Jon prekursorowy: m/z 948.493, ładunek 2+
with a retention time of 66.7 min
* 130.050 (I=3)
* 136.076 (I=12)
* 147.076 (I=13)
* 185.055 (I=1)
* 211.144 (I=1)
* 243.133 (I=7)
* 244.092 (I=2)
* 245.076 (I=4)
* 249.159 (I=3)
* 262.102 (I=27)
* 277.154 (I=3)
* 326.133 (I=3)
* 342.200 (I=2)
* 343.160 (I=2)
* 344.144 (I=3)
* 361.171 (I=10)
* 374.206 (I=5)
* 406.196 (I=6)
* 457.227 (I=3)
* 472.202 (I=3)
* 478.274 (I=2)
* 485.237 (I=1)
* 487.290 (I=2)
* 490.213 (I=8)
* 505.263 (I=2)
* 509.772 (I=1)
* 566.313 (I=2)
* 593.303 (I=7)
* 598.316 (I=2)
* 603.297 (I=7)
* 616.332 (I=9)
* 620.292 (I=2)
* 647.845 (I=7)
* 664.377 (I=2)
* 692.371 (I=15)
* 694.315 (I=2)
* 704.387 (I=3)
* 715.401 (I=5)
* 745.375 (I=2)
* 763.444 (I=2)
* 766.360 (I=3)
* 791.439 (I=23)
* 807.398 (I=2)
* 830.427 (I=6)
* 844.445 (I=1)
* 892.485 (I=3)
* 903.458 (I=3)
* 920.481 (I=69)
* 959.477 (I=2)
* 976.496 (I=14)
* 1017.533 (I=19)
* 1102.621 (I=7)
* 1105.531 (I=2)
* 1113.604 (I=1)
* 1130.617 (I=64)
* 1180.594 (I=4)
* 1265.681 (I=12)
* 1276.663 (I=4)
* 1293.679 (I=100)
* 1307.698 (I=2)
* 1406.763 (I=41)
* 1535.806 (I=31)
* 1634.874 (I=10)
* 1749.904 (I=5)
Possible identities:
#1 LINHDVVEPLYIEVDQ [high]
Mods: none
Monoisotopic mass: 1894.9676 Da
Bond coverage: 12 of 15
Protein match: UDP-glucuronic acid decarboxylase 1 (UXS1, A0AAA9T394)
Neutral mass: 1894.971 Da
Order not fixed by the main ion series: L1-H4
Annotated peaks:
  147.076 y1
  262.102 y2
  361.171 y3
  490.213 y4
  603.297 y5
  766.360 y6
  976.496 y8
  1105.531 y9
  478.274 b4
  593.303 b5
  692.371 b6
  791.439 b7
  920.481 b8
  1017.533 b9
  1130.617 b10
  1293.679 b11
  1406.763 b12
  1535.806 b13
  1634.874 b14
  1749.904 b15
  130.050 y1-NH3
  244.092 y2-H2O
  245.076 y2-NH3
  343.160 y3-H2O
  344.144 y3-NH3
  472.202 y4-H2O
  959.477 y8-NH3
  903.458 b8-NH3
  1276.663 b11-NH3
  664.377 a6
  763.444 a7
  892.485 a8
  1102.621 a10
  1265.681 a11
  211.144 int PL
  243.133 int IE
  249.159 int LY-CO
  277.154 int LY
  342.200 int IEV
  374.206 int PLY
  406.196 int YIE
  457.227 int IEVD
  487.290 int PLYI
  505.263 int YIEV
  616.332 int PLYIE
  715.401 int PLYIEV
  136.076 imm(Y)

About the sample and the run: The sample was sourced from Bos taurus. Protease treatment was omitted before the peptides were measured.